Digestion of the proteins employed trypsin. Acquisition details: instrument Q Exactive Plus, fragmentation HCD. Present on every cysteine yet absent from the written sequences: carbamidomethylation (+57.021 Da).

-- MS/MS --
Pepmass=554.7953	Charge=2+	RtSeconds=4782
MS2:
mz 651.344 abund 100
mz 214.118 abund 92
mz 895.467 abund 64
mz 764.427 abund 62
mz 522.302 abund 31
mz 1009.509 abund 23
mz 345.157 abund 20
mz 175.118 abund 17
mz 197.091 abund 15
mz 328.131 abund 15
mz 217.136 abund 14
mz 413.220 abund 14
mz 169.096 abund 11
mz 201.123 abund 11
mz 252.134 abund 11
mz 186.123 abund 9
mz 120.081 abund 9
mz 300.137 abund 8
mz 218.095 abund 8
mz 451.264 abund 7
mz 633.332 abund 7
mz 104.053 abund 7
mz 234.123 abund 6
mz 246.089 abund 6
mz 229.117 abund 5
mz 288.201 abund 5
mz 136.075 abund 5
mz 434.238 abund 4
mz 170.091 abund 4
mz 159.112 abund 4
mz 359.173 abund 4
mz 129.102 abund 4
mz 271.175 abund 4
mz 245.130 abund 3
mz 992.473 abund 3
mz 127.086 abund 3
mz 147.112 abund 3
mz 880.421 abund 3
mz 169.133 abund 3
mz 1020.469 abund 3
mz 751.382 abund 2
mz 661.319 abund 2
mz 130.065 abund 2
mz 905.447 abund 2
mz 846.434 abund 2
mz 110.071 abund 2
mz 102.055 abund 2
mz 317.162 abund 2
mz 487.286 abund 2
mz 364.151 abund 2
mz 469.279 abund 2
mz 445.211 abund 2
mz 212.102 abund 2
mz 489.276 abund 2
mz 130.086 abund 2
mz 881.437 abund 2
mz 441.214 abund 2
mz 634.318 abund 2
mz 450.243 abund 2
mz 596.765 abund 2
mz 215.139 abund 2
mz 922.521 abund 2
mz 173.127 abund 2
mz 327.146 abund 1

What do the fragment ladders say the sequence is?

The uncharged mass of the precursor at m/z 554.7953 (2+) is 1107.576 Da.

y ladder (C-terminus first), start = water + proton (19.018):
y1 175.118: +156.100 = R
y2 288.201: +113.083 = L/I
y3 451.264: +163.063 = Y
y4 522.302: +71.038 = A
y5 651.344: +129.042 = E
y6 764.427: +113.083 = L/I
y7 895.467: +131.040 = M
y8 1009.509: +114.042 = N
How far from the last y ion to MH+? 99.07 = V

b series | from N-terminus | start H+ (1.007):
b2 214.118: +213.111 = a gap consistent with G + R, or N + V
b3 345.157: +131.039 = M

The peptide comes out as VNMIEAYLR, calculated mass 1107.575 Da. Caveat: nothing in these steps tells L from I.

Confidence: firm
Matched peaks:
y5: 651.34
b2: 214.12
y7: 895.47
y6: 764.43
y4: 522.30
y8: 1009.51
b3: 345.16
y1: 175.12
b2-NH3: 197.09
b3-NH3: 328.13
int MI-CO: 217.14
a2: 186.12
int NM-CO: 218.10
y3: 451.26
y5-H2O: 633.33
immonium M: 104.05
int NM: 246.09
y2: 288.20
immonium Y: 136.08
y3-NH3: 434.24
int NMI: 359.17
y2-NH3: 271.18
int MI: 245.13
immonium E: 102.06
a3: 317.16
int EAY: 364.15
int MIEA: 445.21
b4-NH3: 441.21
y5-NH3: 634.32
b3-H2O: 327.15